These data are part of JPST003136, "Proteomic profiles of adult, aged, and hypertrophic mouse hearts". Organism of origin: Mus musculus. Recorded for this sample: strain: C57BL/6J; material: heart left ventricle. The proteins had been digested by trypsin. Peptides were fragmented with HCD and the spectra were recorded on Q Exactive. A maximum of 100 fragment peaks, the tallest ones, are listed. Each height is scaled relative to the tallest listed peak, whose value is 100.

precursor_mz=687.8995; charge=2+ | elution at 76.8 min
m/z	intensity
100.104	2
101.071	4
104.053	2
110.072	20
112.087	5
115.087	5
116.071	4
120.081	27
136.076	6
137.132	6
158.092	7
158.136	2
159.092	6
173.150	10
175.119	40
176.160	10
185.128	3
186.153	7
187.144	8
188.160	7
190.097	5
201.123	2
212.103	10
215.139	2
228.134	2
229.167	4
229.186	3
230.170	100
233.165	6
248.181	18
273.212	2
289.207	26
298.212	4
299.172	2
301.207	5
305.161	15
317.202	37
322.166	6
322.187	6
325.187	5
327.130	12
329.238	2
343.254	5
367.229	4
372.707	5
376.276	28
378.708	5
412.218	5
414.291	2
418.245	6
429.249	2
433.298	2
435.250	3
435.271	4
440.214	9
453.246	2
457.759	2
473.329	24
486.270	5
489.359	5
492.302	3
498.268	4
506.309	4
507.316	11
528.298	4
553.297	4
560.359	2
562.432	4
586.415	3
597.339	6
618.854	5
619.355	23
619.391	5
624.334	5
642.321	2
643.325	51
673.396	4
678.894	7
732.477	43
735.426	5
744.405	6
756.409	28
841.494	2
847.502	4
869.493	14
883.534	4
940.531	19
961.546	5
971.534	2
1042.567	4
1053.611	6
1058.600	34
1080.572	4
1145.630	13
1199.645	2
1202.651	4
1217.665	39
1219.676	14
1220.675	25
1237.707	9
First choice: [+229.1629]-SPNDLLALFR, almost certain, 99%
Mods: a TMT 6/10/11-plex tag on the N-terminus | Chemical formula: C60[13C]4H104N15[15N]O17 | Error: -1.8 ppm | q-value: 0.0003 | Protein match: Peroxidasin homolog (Pxdn, Q3UQ28) | Position in protein: 650-659
Fragment assignments:
| m/z | ion |
|---|---|
| 112.087 | imm(R-NH3) |
| 120.081 | imm(F) |
| 158.092 | y_1-NH3 |
| 175.119 | y_1 |
| 230.170 | whole tag |
| 289.207 | a_1 |
| 298.212 | internal LLA |
| 305.161 | y_2-NH3 |
| 317.202 | b_1 |
| 322.187 | y_2 |
| 327.130 | internal PND |
| 418.245 | y_3-NH3 |
| 435.271 | y_3 |
| 440.214 | internal PNDL |
| 506.309 | y_4 |
| 528.298 | b_3 |
| 553.297 | internal PNDLL |
| 619.391 | y_5 |
| 624.334 | internal PNDLLA |
| 643.325 | b_4 |
| 678.894 | precursor-H2O^2+ |
| 732.477 | y_6 |
| 756.409 | b_5 |
| 841.494 | a_6 |
| 847.502 | y_7 |
| 869.493 | b_6 |
| 940.531 | b_7 |
| 961.546 | y_8 |
| 1053.611 | b_8 |
| 1058.600 | y_9 |
Probable co-eluting peptide: [+229.1629]-HMVFLGGAVLADIMK[+229.1629] (3+), giving y_1 376.276, b_2 498.268, y_2 507.316, b_3 597.339, y_4 735.426, b_4 744.405, b_7 971.534, b_8 1042.567